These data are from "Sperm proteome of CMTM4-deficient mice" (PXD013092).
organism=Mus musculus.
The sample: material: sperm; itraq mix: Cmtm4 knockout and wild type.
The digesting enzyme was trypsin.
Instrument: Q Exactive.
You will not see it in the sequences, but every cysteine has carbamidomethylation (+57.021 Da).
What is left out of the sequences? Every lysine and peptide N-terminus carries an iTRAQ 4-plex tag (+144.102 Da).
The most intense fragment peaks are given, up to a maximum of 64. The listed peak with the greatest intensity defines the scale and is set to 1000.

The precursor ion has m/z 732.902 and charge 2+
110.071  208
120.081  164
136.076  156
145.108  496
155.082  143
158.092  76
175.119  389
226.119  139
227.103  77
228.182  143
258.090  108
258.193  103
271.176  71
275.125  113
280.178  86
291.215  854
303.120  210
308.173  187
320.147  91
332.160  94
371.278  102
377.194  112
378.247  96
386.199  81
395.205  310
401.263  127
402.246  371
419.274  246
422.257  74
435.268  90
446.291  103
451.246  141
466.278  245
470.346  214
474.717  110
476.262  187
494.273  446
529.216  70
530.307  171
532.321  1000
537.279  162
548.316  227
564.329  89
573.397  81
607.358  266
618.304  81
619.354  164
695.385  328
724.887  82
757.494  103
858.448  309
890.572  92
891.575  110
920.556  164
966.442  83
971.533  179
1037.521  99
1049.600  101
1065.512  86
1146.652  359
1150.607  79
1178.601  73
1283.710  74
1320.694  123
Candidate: YSVLYFEQK (very high, 99%)
Mods: only the fixed ones
Theoretical neutral mass: 1463.7904 Da
Share of listed intensity explained: 47%
Bonds covered: 8 of 8
Precursor neutral mass: 1463.789 Da
Residues whose order the peaks leave open: none
Peak labels: 120.081 imm F, 136.076 imm Y, 145.108 cleaved tag, 280.178 a1, 291.215 y1, 308.173 b1, 377.194 b2-18, 395.205 b2, 401.263 y2-18, 402.246 y2-17, 419.274 y2, 466.278 a3, 476.262 b3-18, 494.273 b3, 530.307 y3-18, 548.316 y3, 607.358 b4, 695.385 y4, 858.448 y5, 971.533 y6